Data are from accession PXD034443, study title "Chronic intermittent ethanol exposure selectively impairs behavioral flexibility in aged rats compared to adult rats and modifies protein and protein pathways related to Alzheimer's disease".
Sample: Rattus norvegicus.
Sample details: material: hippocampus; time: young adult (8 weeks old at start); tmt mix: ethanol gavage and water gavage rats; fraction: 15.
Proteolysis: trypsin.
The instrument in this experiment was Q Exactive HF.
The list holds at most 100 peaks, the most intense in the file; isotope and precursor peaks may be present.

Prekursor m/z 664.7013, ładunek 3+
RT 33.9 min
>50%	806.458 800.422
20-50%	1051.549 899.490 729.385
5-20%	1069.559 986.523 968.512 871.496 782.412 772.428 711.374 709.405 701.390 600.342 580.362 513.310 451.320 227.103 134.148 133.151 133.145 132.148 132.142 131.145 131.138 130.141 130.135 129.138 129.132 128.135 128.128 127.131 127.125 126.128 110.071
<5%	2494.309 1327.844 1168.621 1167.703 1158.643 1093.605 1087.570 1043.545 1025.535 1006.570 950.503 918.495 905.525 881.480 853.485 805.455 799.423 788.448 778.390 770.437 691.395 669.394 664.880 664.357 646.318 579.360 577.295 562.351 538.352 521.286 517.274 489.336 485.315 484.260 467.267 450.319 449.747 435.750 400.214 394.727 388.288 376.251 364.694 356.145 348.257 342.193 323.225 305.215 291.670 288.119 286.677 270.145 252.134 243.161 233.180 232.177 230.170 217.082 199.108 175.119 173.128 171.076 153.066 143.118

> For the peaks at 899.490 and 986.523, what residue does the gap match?
The distance between the peaks is 87.033, which fits the residue mass of serine (S), 87.032.

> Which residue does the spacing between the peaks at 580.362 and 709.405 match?
For a gap of 129.043, the match is glutamate (E), with residue mass 129.043.

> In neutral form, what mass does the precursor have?
The m/z less the proton mass (1.00728), all multiplied by 3, is 1991.082 Da.

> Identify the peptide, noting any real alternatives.
(+304.21)-AHSEAVSTVPEEK(+304.21)
Reliability: 99%
Runners-up: -

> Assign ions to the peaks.
451.320 → y1
580.362 → y2
709.405 → y3
806.458 → y4
905.525 → y5
1006.570 → y6
1093.605 → y7
376.251 → b1
513.310 → b2
600.342 → b3
729.385 → b4
800.422 → b5
899.490 → b6
986.523 → b7
1087.570 → b8
562.351 → y2-H2O
691.395 → y3-H2O
788.448 → y4-H2O
394.727 → y4-H2O 2+
291.670 → b3-H2O 2+
711.374 → b4-H2O
782.412 → b5-H2O
881.480 → b6-H2O
968.512 → b7-H2O
1069.559 → b8-H2O
1168.621 → b9-H2O
348.257 → a1
485.315 → a2
701.390 → a4
772.428 → a5
871.496 → a6
199.108 → int. PE-CO
217.082 → int. SE
227.103 → int. PE
288.119 → int. SEA
356.145 → int. PEE
110.071 → immonium H
305.215 → intact tag
126.128 → reporter
127.125 → reporter
127.131 → reporter
128.128 → reporter
128.135 → reporter
129.132 → reporter
129.138 → reporter
130.135 → reporter
130.141 → reporter
131.138 → reporter
131.145 → reporter
132.142 → reporter
132.148 → reporter
133.145 → reporter
133.151 → reporter
134.148 → reporter

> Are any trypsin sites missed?
No.